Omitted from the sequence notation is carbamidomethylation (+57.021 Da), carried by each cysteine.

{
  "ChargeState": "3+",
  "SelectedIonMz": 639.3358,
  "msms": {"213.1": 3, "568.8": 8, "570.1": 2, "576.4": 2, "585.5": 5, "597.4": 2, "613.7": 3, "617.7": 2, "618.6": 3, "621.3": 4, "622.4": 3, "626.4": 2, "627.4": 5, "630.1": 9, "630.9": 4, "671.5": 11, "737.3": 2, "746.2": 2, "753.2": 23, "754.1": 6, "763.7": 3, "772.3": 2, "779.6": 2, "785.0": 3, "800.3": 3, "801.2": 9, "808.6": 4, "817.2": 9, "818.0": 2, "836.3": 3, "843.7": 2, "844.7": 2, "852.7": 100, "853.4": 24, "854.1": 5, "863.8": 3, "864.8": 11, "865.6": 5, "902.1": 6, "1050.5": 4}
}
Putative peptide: IVSGLGPEEDGHKALEHK
How sure: strong
Mods: none
Molecular formula: C83H134N24O28
Mass error: +2.9 ppm
Intensity explained: 42%
Bonds covered: 4 of 17
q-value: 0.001
Residues the ladder does not order: S3-K13, A14-E16, H17-K18
Ions assigned:
213.1 → b2
568.8 → y16 3+
597.4 → y5
817.2 → b16 2+
852.7 → y16 2+
902.1 → y17 2+

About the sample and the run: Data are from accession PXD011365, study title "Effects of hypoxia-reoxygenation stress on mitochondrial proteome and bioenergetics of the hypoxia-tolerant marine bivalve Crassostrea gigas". Taxonomy: Magallana gigas. The sample: material: gill mitochondria; extract: phosphoprotein-enriched mitochondrial proteins. Proteins were proteolysed with trypsin. The fragment scans are low resolution (about ±0.5 m/z).